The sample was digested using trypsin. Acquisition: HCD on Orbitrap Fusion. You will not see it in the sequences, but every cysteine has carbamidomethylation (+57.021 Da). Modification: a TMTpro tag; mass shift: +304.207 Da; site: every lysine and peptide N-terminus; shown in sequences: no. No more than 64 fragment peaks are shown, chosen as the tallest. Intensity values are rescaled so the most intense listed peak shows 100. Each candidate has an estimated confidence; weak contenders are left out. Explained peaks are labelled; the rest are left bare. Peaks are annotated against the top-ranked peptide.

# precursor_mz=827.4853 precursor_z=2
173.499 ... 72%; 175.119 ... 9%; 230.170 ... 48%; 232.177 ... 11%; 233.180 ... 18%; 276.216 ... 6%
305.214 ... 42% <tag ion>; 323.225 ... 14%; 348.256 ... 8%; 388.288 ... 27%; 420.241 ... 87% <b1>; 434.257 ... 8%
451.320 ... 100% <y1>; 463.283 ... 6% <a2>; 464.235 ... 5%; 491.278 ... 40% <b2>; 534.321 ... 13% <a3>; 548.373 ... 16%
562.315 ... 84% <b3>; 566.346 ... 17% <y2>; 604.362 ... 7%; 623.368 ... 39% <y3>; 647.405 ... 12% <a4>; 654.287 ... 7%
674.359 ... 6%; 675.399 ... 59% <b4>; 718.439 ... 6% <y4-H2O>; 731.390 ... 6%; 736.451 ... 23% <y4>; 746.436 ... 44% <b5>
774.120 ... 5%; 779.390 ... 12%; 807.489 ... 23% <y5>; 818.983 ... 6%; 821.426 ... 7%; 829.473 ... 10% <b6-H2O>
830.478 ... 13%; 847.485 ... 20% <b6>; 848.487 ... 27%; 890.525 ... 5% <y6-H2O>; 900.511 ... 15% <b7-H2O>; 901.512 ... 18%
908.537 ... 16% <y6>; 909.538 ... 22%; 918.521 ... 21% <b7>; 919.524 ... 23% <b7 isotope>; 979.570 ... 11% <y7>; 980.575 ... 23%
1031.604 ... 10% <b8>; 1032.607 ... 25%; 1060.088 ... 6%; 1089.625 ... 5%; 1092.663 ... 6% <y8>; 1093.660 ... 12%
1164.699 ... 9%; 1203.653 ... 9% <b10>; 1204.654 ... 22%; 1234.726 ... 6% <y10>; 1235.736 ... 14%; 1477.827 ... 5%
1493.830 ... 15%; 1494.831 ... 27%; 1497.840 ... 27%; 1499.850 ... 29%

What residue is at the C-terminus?
Lysine, written K.

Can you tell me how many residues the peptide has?
Number of residues: 11.

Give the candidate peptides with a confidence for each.
DAALATALGDK, confident, 99%

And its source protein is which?
Lamin-B1 (Lmnb1, P70615), residues 146 to 156 (shared; other genes: 1).